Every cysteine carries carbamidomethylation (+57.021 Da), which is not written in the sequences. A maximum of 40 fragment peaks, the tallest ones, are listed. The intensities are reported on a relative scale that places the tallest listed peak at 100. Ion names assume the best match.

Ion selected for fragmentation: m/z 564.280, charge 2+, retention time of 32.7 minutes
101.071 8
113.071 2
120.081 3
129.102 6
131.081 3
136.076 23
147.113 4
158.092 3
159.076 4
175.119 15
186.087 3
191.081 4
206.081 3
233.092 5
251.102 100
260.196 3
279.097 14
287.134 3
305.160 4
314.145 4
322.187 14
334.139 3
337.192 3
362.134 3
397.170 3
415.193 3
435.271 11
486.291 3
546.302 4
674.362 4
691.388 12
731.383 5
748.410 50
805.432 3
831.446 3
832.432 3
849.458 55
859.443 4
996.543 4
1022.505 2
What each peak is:
101.071  immonium Q
120.081  immonium F
131.081  internal TG-CO
136.076  immonium Y
158.092  y1-NH3
159.076  internal TG
175.119  y1
186.087  internal GQ
251.102  a2
279.097  b2
287.134  internal TGQ
305.160  y2-NH3
314.145  internal GQQ
322.187  y2
362.134  b3-H2O
415.193  internal TGQQ
435.271  y3
546.302  y4-NH3
674.362  y5-NH3
691.388  y5
731.383  y6-NH3
748.410  y6
831.446  y7-H2O
832.432  y7-NH3
849.458  y7
ID: DYTGQQLFR
P(correct): 0.99
Modifications: none
Share of listed intensity explained: 87%
Bonds covered: 6 of 8
Source protein: NADH dehydrogenase [ubiquinone] 1 alpha subcomplex subunit 8 (NDUFA8, P51970)
Protein positions: 90-98
Protein's organism: Homo sapiens

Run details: The sample material stems from Homo sapiens. Sample details: clinical group: histologically normal; time: adult; material: heart; extract: basic reversed-phase peptide fractionation; method: basic reversed-phase fractionation, LTQ Orbitrap Velos; fraction: 02. Fragmented using HCD.